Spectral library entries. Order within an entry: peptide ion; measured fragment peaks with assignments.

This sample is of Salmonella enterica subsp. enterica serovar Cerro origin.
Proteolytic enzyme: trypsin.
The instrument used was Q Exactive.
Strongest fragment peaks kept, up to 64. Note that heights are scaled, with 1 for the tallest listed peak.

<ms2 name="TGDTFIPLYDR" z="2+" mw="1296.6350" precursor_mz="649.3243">
<mz_array>92.741 120.081 131.082 136.076 158.093 159.076 175.119 175.134 183.149 199.071 203.117 211.144 215.139 217.081 221.128 231.114 233.165 249.123 256.092 261.123 261.159 274.103 285.135 290.145 332.176 339.131 344.194 346.139 357.138 362.206 364.150 374.208 375.154 376.150 387.186 403.162 421.173 425.200 432.185 436.182 443.212 453.208 459.187 460.184 476.215 477.204 486.198 489.233 494.224 504.209 522.219 566.296 572.275 603.315 617.292 645.332 646.319 663.345 776.429 783.410 923.498 940.469 1024.538 1139.573</mz_array>
<intensity_array>0.016 0.106 0.055 0.016 0.017 0.124 0.267 0.012 0.043 0.013 0.011 0.060 0.029 0.061 0.094 0.018 0.014 0.145 0.056 0.011 0.014 0.172 0.031 0.018 0.012 0.015 0.011 0.044 0.081 0.014 0.012 0.017 0.084 0.046 0.015 0.029 0.013 0.016 0.012 0.017 0.011 0.032 0.034 0.033 0.040 0.017 0.050 0.016 0.016 0.109 0.080 0.017 0.014 0.011 0.027 0.014 0.055 1.000 0.214 0.012 0.144 0.012 0.068 0.017</intensity_array>
<ann>"" "imm(F)" "a2+" "imm(Y)" "y1-NH3+" "b2+" "y1+" "" "int IP-CO" "int DT-H2O" "" "int IP" "" "int DT" "int TF-CO" "int TF-H2O" "int FI-CO" "int TF" "b3-H2O+" "" "int FI" "b3+" "" "y2+" "y5++" "" "int TFI-H2O" "int DTF-H2O" "b4-H2O+" "int TFI" "int DTF" "int PLY" "b4+" "" "" "" "int GDTF" "" "" "y3-NH3+" "" "y3+" "" "" "" "" "" "int PLYD" "a5+" "b5-H2O+" "b5+" "y4+" "" "" "b6-H2O+" "y5-H2O+" "y5-NH3+" "y5+" "y6+" "" "y7+" "" "y8+" "y9+"</ann>
</ms2>
Confidence: 0.99

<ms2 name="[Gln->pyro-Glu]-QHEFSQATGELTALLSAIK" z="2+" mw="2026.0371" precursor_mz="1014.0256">
<mz_array>147.113 175.119 176.082 197.128 221.103 249.098 254.149 260.196 268.165 295.103 331.233 350.145 378.140 418.266 472.240 497.213 507.198 525.208 531.350 555.278 584.243 594.229 611.257 612.239 626.314 629.265 644.433 647.786 656.796 683.304 686.371 715.470 722.288 740.297 793.327 811.334 816.516 894.369 912.387 929.604 969.402 1005.522 1058.646 1059.645 1098.448 1115.668 1211.531 1216.712 1269.734 1287.751 1294.577 1365.602 1383.614 1398.793 1415.811 1485.803 1486.828 1496.686 1497.685 1502.842 1503.843 1546.831 1649.928 1650.918</mz_array>
<intensity_array>0.077 0.027 0.032 0.035 0.205 0.726 0.025 0.099 0.024 0.027 0.074 0.112 1.000 0.239 0.024 0.228 0.028 0.445 0.157 0.030 0.037 0.215 0.036 0.219 0.025 0.084 0.103 0.061 0.025 0.094 0.032 0.085 0.181 0.242 0.027 0.232 0.099 0.108 0.047 0.073 0.024 0.055 0.028 0.030 0.104 0.202 0.043 0.243 0.027 0.210 0.040 0.052 0.046 0.065 0.089 0.038 0.025 0.036 0.041 0.150 0.155 0.058 0.059 0.084</intensity_array>
<ann>"y1+" "" "" "" "a2+" "b2+" "" "y2+" "" "" "y3+" "a3+" "b3+" "y4+" "" "a4+" "b4-H2O+" "b4+" "y5+" "" "a5+" "b5-H2O+" "" "b5+" "" "" "y6+" "b12-H2O++" "b12++" "b13-H2O++" "" "y7+" "b6-H2O+" "b6+" "b7-H2O+" "b7+" "y8+" "b8-H2O+" "b8+" "y9+" "b9+" "" "y10+" "y10+ isotope" "b10+" "y11+" "b11+" "y12+" "y13-H2O+" "y13+" "b12-H2O+" "b13-H2O+" "b13+" "y14-NH3+" "y14+" "y15-NH3+" "" "" "" "y15+" "y15+ isotope" "" "" ""</ann>
</ms2>
Confidence: 0.99

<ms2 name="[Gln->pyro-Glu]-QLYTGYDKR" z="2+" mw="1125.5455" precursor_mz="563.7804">
<mz_array>84.045 84.081 86.097 92.742 102.055 110.072 120.081 129.102 130.086 136.076 143.118 147.113 159.076 175.119 187.143 192.102 197.128 203.102 225.123 237.124 243.133 247.106 265.118 270.181 303.213 319.666 360.188 361.185 370.190 388.188 418.241 451.724 471.223 489.236 581.302 638.326 739.374</mz_array>
<intensity_array>0.033 0.056 0.246 0.016 0.029 0.103 0.026 0.095 0.021 1.000 0.027 0.019 0.021 0.172 0.019 0.016 0.105 0.017 0.020 0.050 0.016 0.019 0.049 0.017 0.455 0.059 0.016 0.022 0.084 0.022 0.031 0.028 0.030 0.027 0.058 0.237 0.210</intensity_array>
<ann>"a1+" "imm(K-NH3)" "imm(L/I)" "" "" "" "" "" "" "imm(Y)" "" "" "int TG" "y1+" "" "" "a2+" "" "b2+" "int YT-CO" "" "int YT-H2O" "int YT" "" "y2+" "y5++" "a3+" "y6-H2O++" "y6++" "b3+" "y3+" "y7++" "b4-H2O+" "b4+" "y4+" "y5+" "y6+"</ann>
</ms2>
Confidence: 0.99

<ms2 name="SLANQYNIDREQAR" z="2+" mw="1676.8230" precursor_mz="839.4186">
<mz_array>158.093 169.133 173.128 175.119 197.129 201.123 243.108 246.156 272.160 314.145 330.181 374.213 386.202 403.230 406.171 492.745 497.236 503.257 514.259 642.327 646.815 659.358 686.807 695.332 701.845 721.984 722.131 722.274 722.405 722.824 723.068 729.021 729.123 732.879 733.018 739.358 757.358 769.189 769.951 786.111 818.412 822.388 824.914 830.416 830.906 870.433 871.450 941.474 967.475 984.485 1147.543 1275.603 1276.621 1304.629 1389.637 1460.653 1475.713 1503.708 1521.727</mz_array>
<intensity_array>0.061 0.099 0.709 0.723 0.042 0.673 0.155 0.081 0.205 0.090 0.356 0.396 0.249 0.064 0.056 0.093 0.085 0.322 0.168 0.278 0.084 1.000 0.063 0.065 0.126 0.072 0.220 0.178 0.137 0.082 0.091 0.095 0.094 0.086 0.066 0.109 0.340 0.065 0.064 0.067 0.079 0.153 0.105 0.191 0.709 0.230 0.071 0.071 0.075 0.442 0.427 0.159 0.186 0.175 0.171 0.163 0.168 0.080 0.103</intensity_array>
<ann>"y1-NH3+" "" "a2+" "y1+" "" "b2+" "int NQ" "y2+" "b3+" "int ANQ" "" "y3+" "b4+" "" "int NQY" "y8-NH3++" "b5-NH3+" "y4+" "b5+" "y5-NH3+" "y10++" "y5+" "" "y11-NH3++" "" "" "" "" "" "" "" "" "" "" "" "y12++" "y6-NH3+" "" "" "" "" "" "" "precursor-H2O++" "precursor-NH3++" "y7-NH3+" "" "" "" "y8-NH3+" "y9-NH3+" "y10-NH3+" "a11+" "b11+" "y11-NH3+" "" "a13+" "b13+" ""</ann>
</ms2>
Confidence: 0.99

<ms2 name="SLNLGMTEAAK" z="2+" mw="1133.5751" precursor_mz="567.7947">
<mz_array>83.061 84.045 84.081 86.097 87.056 88.040 101.071 102.055 104.053 110.072 112.087 120.081 128.107 129.102 130.086 136.076 147.113 155.117 157.133 173.128 175.119 183.113 185.128 198.087 200.139 201.123 216.098 218.150 226.082 228.134 244.092 260.105 289.187 290.143 294.145 303.214 315.166 339.165 340.150 357.177 389.214 395.190 400.216 418.228 472.185 511.256 518.256 519.274 558.259 598.342 621.382 628.296 629.292 646.315 650.318 707.338 723.424 777.347 820.426 836.470 890.432 891.447 917.429 934.467</mz_array>
<intensity_array>0.019 0.116 0.051 0.871 0.336 0.046 0.075 0.056 0.130 0.110 0.026 0.047 0.021 0.103 0.023 0.085 0.075 0.020 0.084 1.000 0.289 0.051 0.100 0.067 0.221 0.336 0.026 0.079 0.111 0.144 0.068 0.023 0.085 0.032 0.040 0.020 0.220 0.049 0.061 0.059 0.070 0.020 0.021 0.062 0.020 0.047 0.103 0.108 0.135 0.124 0.092 0.019 0.066 0.129 0.064 0.371 0.021 0.086 0.113 0.054 0.056 0.023 0.046 0.100</intensity_array>
<ann>"" "imm(E-H2O)" "imm(K-NH3)" "imm(L/I)" "imm(N)" "" "" "imm(E)" "imm(M)" "" "" "" "" "y1-H2O+" "y1-NH3+" "" "y1+" "" "" "a2+" "" "b2-H2O+" "" "" "y2-H2O+" "b2+" "" "y2+" "" "int LN" "" "" "y3+" "" "" "" "b3+" "" "" "" "" "" "y4-H2O+" "y4+" "" "" "" "y5+" "" "" "" "" "" "" "y6+" "y7+" "" "" "y8+" "" "" "" "" "y9+"</ann>
</ms2>
Confidence: 0.99